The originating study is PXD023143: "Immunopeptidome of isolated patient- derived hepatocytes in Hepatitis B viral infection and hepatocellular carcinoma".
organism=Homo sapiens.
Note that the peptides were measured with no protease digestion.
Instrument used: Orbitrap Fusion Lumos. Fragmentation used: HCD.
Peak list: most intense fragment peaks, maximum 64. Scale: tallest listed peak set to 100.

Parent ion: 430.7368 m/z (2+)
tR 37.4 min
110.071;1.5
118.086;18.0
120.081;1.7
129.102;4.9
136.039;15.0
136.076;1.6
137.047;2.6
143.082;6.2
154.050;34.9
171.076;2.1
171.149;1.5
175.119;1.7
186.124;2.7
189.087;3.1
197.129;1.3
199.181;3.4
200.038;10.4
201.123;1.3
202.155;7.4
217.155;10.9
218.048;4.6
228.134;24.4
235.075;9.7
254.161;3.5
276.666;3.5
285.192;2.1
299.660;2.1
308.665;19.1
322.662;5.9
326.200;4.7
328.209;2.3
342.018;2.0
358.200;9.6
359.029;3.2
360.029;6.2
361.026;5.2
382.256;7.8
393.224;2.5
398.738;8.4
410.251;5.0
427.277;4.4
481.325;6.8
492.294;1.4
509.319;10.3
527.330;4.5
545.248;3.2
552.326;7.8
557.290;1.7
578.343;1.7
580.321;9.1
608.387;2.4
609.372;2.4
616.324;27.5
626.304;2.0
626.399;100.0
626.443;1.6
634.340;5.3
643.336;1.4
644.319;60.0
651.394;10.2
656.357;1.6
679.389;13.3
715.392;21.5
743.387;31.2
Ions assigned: [(626.40, "y6"), (644.32, "b6"), (743.39, "b7"), (616.32, "a6"), (715.39, "a7"), (118.09, "y1"), (679.39, "b7-CH4SO"), (217.16, "y2"), (509.32, "internal PRGVV"), (235.08, "b2"), (580.32, "b6-CH4SO"), (398.74, "p-CH4SO++"), (322.66, "b6++"), (410.25, "internal PRGV"), (254.16, "internal PR"), (545.25, "b5"), (609.37, "y6-NH3"), (171.08, "b2-CH4SO"), (626.30, "b6-H2O")]
Best match: SM(ox)PRGVVV
Match probability: 0.99
Calculated mass: 859.4586 Da; Precursor mass error: +0.5 ppm; Cleavages seen: 4 of 7; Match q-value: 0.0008; Taxon: Homo sapiens; Neutral mass: 859.459 Da; Residues whose order the peaks leave open: S1-M2, P3-G5